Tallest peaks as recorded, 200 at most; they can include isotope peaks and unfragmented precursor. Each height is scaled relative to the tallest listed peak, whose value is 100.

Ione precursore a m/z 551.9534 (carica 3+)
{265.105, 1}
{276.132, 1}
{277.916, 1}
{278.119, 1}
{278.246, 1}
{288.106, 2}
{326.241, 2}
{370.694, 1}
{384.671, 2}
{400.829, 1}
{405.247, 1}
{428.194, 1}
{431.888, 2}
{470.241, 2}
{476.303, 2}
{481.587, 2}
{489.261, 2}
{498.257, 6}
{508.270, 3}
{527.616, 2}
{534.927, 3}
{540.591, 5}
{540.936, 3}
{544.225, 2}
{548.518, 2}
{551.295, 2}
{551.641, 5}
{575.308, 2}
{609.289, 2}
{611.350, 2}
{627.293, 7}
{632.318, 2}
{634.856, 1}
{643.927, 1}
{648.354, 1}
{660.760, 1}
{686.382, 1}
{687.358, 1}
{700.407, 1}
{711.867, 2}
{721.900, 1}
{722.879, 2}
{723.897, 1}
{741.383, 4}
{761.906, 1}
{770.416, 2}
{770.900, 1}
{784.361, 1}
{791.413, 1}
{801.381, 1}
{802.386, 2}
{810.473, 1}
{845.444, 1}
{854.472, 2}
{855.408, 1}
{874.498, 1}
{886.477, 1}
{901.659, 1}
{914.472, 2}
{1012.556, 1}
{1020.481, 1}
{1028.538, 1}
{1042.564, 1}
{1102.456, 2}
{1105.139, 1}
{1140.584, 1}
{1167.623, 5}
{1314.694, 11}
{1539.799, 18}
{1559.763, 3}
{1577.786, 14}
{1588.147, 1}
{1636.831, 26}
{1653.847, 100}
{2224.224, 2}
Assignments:
498.257  y3
627.293  y4
370.694  y5²⁺
1167.623  y8
1314.694  y9
481.587  y10³⁺
1539.799  y11
770.416  y11²⁺
801.381  b6
914.472  b7
609.289  y4-H2O
575.308  y8-H2O²⁺
784.361  b6-NH3
886.477  a7
1653.847  p
Top hit: NPQFQK[Carboxymethyl]LLEWHR
How sure: 70%
Measured neutral mass: 1652.838 Da

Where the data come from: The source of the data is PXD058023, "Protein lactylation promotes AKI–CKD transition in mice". The sample under study is from Mus musculus. Sample details: material: kidney. Proteins were subjected to digestion with trypsin. Instrument of acquisition: timsTOF Pro. Note that fragments of known charge are reported as if singly charged.